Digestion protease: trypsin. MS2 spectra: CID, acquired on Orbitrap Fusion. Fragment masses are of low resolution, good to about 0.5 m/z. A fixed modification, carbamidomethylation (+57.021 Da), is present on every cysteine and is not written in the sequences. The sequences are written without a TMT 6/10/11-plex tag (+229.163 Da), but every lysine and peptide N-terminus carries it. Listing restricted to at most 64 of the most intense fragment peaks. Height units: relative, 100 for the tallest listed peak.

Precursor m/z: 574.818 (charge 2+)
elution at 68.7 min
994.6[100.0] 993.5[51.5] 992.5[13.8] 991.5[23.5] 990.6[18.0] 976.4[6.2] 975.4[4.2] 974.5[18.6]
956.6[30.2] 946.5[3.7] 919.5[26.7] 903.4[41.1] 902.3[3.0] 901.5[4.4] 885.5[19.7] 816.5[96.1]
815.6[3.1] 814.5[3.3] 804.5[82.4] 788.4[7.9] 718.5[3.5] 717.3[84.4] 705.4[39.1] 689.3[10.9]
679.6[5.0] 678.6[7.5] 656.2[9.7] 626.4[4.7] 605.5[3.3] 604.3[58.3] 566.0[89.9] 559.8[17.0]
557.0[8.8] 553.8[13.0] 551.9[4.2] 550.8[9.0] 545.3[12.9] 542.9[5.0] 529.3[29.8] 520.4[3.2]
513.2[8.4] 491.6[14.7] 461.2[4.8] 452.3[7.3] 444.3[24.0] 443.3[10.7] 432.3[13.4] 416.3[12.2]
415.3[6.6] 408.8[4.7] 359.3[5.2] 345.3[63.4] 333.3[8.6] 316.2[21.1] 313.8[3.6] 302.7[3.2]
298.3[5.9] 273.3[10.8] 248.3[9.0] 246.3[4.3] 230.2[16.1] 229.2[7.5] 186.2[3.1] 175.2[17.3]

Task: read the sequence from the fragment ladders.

The precursor ion at m/z 574.818 carries charge 2+, so its neutral mass is 1147.621 Da.

y fragments, read from the C-terminus, starting with one water and one proton (19.018):
y1 175.2: +156.2 = R
y2 246.3: +71.1 = A
y3 333.3: +87.0 = S
y4 432.3: +99.0 = V
y5 545.3: +113.0 = L/I
y6 705.4: +160.1 = C(+57.02)
y7 804.5: +99.1 = V
Remaining mass between the last y ion and MH+: 344.1 = D with the terminal +229.16

Reading from the N-terminal end, the b series starts at a proton (1.007):
b1 345.3: +344.3 = D with the terminal +229.16
b2 444.3: +99.0 = V
b3 604.3: +160.0 = C(+57.02)
b4 717.3: +113.0 = L/I
b5 816.5: +99.2 = V
b6 903.4: +86.9 = S
b7 974.5: +71.1 = A
Last b ion to MH+ minus water: 156.1 = R

Peptide matched to the spectrum: DVCIVSAR, computed mass 1147.622 Da. Telling L from I takes more than these masses.

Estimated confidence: confident
Interpreted peaks: [(175.2, "y1"), (246.3, "y2"), (333.3, "y3"), (432.3, "y4"), (545.3, "y5"), (273.3, "y5^2+"), (705.4, "y6"), (804.5, "y7"), (345.3, "b1"), (444.3, "b2"), (604.3, "b3"), (717.3, "b4"), (816.5, "b5"), (903.4, "b6"), (974.5, "b7"), (229.2, "y2-NH3"), (316.2, "y3-NH3"), (415.3, "y4-NH3"), (885.5, "b6-H2O"), (956.6, "b7-H2O"), (416.3, "a2"), (788.4, "a5"), (946.5, "a7"), (566.0, "parent-H2O^2+"), (718.5, "b4 13C"), (975.4, "b7 13C")]